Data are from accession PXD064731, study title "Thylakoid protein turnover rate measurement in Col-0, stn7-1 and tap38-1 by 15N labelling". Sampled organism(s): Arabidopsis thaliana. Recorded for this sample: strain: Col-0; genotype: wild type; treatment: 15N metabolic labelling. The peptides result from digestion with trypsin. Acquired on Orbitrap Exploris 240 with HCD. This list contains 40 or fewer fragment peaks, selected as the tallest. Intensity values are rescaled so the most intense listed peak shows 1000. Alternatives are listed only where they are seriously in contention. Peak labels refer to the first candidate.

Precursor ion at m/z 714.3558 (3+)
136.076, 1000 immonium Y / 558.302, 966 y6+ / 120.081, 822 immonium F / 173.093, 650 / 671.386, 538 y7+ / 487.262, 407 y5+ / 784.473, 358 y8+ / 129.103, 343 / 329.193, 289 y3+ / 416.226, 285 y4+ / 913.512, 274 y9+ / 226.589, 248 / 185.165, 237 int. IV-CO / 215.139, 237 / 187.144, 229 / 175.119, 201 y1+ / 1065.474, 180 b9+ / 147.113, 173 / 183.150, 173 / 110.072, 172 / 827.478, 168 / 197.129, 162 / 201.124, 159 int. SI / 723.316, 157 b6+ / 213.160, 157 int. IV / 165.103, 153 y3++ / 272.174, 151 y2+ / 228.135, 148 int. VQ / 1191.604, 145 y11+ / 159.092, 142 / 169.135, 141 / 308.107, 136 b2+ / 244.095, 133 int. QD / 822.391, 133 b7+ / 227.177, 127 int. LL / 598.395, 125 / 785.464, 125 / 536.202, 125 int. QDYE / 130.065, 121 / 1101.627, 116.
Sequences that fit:
1) FC[+57.0215]SQSIVQDYELLAASGPR (99%)
Molecular formula: C93H145N25O31S
Monoisotopic mass: 2140.0259 Da
Precursor mass error: +9.2 ppm
Explained intensity: 69%
Cleavages seen: 14 of 18
Neutral mass: 2140.046 Da